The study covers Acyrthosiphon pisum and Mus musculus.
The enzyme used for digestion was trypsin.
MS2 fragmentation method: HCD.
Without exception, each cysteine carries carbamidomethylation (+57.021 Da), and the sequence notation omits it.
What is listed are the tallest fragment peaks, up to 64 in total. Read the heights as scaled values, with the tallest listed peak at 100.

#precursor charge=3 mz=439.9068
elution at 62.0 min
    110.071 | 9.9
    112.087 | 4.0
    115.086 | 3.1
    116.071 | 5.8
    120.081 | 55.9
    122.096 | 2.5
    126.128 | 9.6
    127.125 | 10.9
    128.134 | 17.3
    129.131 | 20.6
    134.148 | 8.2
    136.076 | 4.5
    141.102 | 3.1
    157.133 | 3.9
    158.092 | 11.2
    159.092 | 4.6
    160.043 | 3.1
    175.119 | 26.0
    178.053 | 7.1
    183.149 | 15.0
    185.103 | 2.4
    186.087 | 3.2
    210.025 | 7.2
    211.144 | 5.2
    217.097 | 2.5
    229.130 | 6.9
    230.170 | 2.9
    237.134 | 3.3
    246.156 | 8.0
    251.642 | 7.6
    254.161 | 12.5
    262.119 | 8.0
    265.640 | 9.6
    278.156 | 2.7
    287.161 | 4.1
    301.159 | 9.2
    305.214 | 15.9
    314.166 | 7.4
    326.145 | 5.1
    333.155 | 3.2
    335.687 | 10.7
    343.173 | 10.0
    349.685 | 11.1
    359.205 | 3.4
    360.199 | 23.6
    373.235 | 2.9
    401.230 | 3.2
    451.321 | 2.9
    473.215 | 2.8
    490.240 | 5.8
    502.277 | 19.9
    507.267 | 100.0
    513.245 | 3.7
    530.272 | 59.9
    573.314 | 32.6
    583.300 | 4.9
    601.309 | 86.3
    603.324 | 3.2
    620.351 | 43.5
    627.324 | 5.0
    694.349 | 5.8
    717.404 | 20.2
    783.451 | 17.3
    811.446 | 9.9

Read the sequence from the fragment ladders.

Precursor: m/z 439.9068; charge: 3+; neutral mass: 1316.699 Da.

y ladder from the C-terminus, baseline water + proton = 19.018:
y1 175.119: +156.101 = R
y2 246.156: +71.037 = A
y3 360.199: +114.043 = N
y4 507.267: +147.068 = F
y5 620.351: +113.084 = L/I
y6 717.404: +97.053 = P
The last y ion falls 600.30 short of MH+, which corresponds to residues left unassigned

b series, read from the N-terminus, starting from a proton (1.007):
b2 254.161: +253.154 = possibly P + R
b3 401.230: +147.069 = F
b4 530.272: +129.042 = E
b5 601.309: +71.037 = A
b7 811.446: +210.137 = possibly L/I + P

What the steps support is <gap 253.154>FEAPLFNAR; they leave the rest open. I and L are not distinguished.

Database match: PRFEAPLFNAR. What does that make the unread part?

253.154 = PR (calculated 253.154)
The whole peptide comes to 1316.699 Da, against 1316.699 measured.

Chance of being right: 0.99
Peak labels: 112.087 [immonium R-NH3] | 120.081 [immonium F] | 158.092 [y1-NH3] | 175.119 [y1] | 183.149 [PL-CO internal] | 186.087 [NA internal] | 211.144 [PL internal] | 229.130 [y2-NH3] | 237.134 [b2-NH3] | 246.156 [y2] | 254.161 [b2] | 262.119 [FN internal] | 265.640 [b4++] | 301.159 [b5++] | 333.155 [FNA internal] | 343.173 [y3-NH3] | 349.685 [b6++] | 359.205 [y6++] | 360.199 [y3] | 373.235 [a3] | 401.230 [b3] | 490.240 [y4-NH3] | 502.277 [a4] | 507.267 [y4] | 513.245 [b4-NH3] | 530.272 [b4] | 573.314 [a5] | 583.300 [b5-H2O] | 601.309 [b5] | 603.324 [y5-NH3] | 620.351 [y5] | 717.404 [y6] | 783.451 [a7] | 811.446 [b7]